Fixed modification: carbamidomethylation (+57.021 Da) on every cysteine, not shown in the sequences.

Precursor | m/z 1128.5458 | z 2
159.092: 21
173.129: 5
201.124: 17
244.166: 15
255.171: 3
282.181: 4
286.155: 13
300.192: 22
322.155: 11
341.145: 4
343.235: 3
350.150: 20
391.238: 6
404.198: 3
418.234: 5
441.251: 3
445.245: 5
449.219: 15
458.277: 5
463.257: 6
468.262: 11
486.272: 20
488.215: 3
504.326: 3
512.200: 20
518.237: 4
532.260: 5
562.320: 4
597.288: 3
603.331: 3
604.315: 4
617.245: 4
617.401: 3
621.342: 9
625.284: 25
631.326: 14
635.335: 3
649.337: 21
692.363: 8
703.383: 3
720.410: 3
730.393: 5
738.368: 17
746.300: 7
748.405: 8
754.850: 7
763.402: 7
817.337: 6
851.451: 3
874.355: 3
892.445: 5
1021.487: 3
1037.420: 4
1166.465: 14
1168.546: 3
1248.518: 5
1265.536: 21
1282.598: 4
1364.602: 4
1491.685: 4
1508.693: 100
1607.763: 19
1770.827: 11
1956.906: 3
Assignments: 244.166 [y2 +PK], 343.235 [y3 +V], 635.335 [y5 +YE], 692.363 [y6 +G], 763.402 [y7 +A], 892.445 [y8 +E], 1021.487 [y9 +E], 1168.546 [y10 +F], 1282.598 [y11 +N], 1508.693 [y13 +PE], 754.850 [y13(2+)], 1607.763 [y14 +V], 1770.827 [y15 +Y], 1956.906 [y16 +W], 201.124 [b2 +SL], 300.192 [b3 +V], 486.272 [b4 +W], 649.337 [b5 +Y], 748.405 [b6 +V], 282.181 [b3-H2O], 468.262 [b4-H2O], 631.326 [b5-H2O], 730.393 [b6-H2O], 173.129 [a2], 458.277 [a4], 621.342 [a5], 720.410 [a6], 286.155 [int(VW)], 322.155 [int(WY-CO)], 341.145 [int(PEN)], 350.150 [int(WY)], 449.219 [int(VWY)], 488.215 [int(PENF)], 746.300 [int(PENFEE)], 159.092 [imm W]
Proposed peptide: SLVWYVPENFEEAGYEVPK (99%)
PTMs: none | Theoretical neutral mass: 2255.0787 Da | Precursor error: -0.7 ppm | Backbone bonds with an ion: 14 of 18 | Precursor neutral mass: 2255.077 Da

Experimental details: The proteins had been digested by trypsin. Measurements were performed with Q Exactive as the instrument.